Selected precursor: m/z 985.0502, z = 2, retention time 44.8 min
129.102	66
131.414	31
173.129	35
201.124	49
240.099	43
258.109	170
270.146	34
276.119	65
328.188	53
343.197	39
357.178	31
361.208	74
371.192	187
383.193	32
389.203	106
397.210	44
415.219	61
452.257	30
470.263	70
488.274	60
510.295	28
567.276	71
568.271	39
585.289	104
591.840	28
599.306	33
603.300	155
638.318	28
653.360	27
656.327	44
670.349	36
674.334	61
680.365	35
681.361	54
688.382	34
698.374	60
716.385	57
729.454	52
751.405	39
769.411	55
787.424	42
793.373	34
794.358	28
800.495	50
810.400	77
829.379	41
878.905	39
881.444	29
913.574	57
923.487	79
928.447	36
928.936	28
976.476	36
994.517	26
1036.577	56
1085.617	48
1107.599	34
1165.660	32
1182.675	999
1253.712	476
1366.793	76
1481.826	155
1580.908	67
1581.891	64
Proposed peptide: TSSIVDIAPGDIANLEILK, probability 0.99
Mods: none
Intensity explained: 76%
Bonds covered: 10 of 18
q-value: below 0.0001
Protein: TonB-dependent receptor plug (Celly_2352, F0RGW7)
Taxon: Cellulophaga lytica
Precursor neutral mass: 1968.086 Da
Order not shown by the fragments: T1-S3, G10-D11, N14-K19
Peaks accounted for: 129.102 -> y1-H2O | 173.129 -> int SI-CO | 201.124 -> int SI | 258.109 -> b3-H2O | 276.119 -> b3 | 328.188 -> int IVD | 357.178 -> int NLE | 361.208 -> a4 | 371.192 -> b4-H2O | 383.193 -> int PGDI | 389.203 -> b4 | 397.210 -> int DIAP | 415.219 -> int SIVD | 470.263 -> b5-H2O | 488.274 -> b5 | 568.271 -> int PGDIAN | 585.289 -> b6-H2O | 591.840 -> y11^2 | 603.300 -> b6 | 698.374 -> b7-H2O | 716.385 -> b7 | 729.454 -> y6 | 769.411 -> b8-H2O | 787.424 -> b8 | 800.495 -> y7 | 913.574 -> y8 | 923.487 -> b10-H2O | 1085.617 -> y10 | 1165.660 -> y11-NH3 | 1182.675 -> y11 | 1253.712 -> y12 | 1366.793 -> y13 | 1481.826 -> y14 | 1580.908 -> y15

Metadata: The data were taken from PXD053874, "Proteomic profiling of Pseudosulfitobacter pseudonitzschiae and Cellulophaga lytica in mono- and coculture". Organisms in this study: Cellulophaga lytica and Pseudosulfitobacter pseudonitzschiae. The sample: material: cells from agar colonies; medium: RMAR agar (1.2% agar). Protease: trypsin. Instrument: Orbitrap Exploris 480; fragmentation: HCD.